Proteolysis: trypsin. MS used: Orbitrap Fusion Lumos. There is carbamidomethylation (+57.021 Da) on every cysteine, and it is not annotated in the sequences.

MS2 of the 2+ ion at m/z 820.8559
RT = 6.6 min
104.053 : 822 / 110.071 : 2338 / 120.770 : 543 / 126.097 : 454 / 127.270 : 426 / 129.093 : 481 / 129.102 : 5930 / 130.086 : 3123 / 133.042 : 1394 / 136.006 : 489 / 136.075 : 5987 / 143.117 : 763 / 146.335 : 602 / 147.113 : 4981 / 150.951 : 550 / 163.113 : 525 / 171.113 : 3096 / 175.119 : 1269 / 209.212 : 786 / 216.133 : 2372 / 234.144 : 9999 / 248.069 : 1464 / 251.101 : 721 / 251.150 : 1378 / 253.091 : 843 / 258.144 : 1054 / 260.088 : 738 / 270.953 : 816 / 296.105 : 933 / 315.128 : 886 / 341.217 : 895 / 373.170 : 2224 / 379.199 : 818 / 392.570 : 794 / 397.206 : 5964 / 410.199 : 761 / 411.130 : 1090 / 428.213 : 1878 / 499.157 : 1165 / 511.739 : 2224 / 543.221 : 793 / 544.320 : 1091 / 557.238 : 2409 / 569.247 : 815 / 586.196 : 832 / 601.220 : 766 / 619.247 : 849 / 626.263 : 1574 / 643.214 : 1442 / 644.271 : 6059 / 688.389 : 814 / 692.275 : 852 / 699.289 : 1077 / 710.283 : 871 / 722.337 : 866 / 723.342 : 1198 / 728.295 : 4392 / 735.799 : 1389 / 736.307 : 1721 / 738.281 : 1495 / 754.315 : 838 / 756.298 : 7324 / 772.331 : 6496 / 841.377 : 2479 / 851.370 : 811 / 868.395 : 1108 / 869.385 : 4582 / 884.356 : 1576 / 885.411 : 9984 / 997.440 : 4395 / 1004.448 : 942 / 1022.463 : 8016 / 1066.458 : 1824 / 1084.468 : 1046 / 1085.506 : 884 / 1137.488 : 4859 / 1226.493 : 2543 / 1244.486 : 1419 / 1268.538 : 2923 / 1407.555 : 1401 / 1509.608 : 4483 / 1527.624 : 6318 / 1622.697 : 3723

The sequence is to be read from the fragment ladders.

Charge 2+ and m/z 820.8559 put the neutral mass of the precursor at 1639.697 Da.

y-ion ladder, read starting at the C-terminus, from H2O plus a proton (19.018):
y1 147.113: +128.095 = K
y2 234.144: +87.031 = S
y3 397.206: +163.062 = Y
y4 557.238: +160.032 = C(+57.02)
y5 644.271: +87.033 = S
y6 772.331: +128.060 = Q
y7 885.411: +113.080 = L/I
y8 1022.463: +137.052 = H
y9 1137.488: +115.025 = D
y10 1268.538: +131.050 = M
y? 1527.624: +259.086 = a gap that fits C(+57.02) + V, or M + Q (order open)
The gap from the last y ion to the whole peptide (MH+) is 113.08, which corresponds to L/I

b ladder (N-terminus first), start = proton (1.007):
b2 171.113: +170.106 = a gap that fits A + V, or G + L/I (order open)
b3 258.144: +87.031 = S
b4 373.170: +115.026 = D
b6 619.247: +246.077 = a gap that fits D + M (order open)
b7 756.298: +137.051 = H
b8 869.385: +113.087 = L/I
b9 997.440: +128.055 = Q
b10 1084.468: +87.028 = S
b11 1244.486: +160.018 = C(+57.02)
b12 1407.555: +163.069 = Y
The gap from the last b ion to the whole peptide (MH+, less water) is 215.14, which corresponds to a gap that fits K + S (order open)

Joining the ladders at b 171.113 and y 1527.624: 57.03 = G

This spectrum was matched to LGSDMDHLQSCYSK, which has a computed mass of 1639.697 Da. The mass differences alone cannot distinguish L from I.

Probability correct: 99%
What each peak is: 104.05: Imm-M; 110.07: Imm-H; 129.10: y1-H2O; 130.09: y1-NH3; 133.04: Imm-C(cam); 136.08: Imm-Y; 143.12: a2; 147.11: y1; 171.11: b2; 216.13: y2-H2O; 234.14: y2; 248.07: internal SC; 251.10: internal YS; 251.15: internal HL; 253.09: internal DH; 258.14: b3; 260.09: internal GSD; 373.17: b4; 379.20: y3-H2O; 397.21: y3; 411.13: internal SCY; 499.16: internal DMDH; 511.74: y8^2; 557.24: y4; 569.25: y9^2; 601.22: b6-H2O; 619.25: b6; 626.26: y5-H2O; 644.27: y5; 692.28: y11^2; 735.80: y12^2; 736.31: y12^2+i; 738.28: b7-H2O; 754.32: y6-H2O; 756.30: b7; 772.33: y6; 851.37: b8-H2O; 868.40: y7-NH3; 869.39: b8; 885.41: y7; 997.44: b9; 1004.45: y8-H2O; 1022.46: y8; 1066.46: b10-H2O; 1084.47: b10; 1137.49: y9; 1226.49: b11-H2O; 1244.49: b11; 1268.54: y10; 1407.56: b12; 1509.61: y13-H2O; 1527.62: y13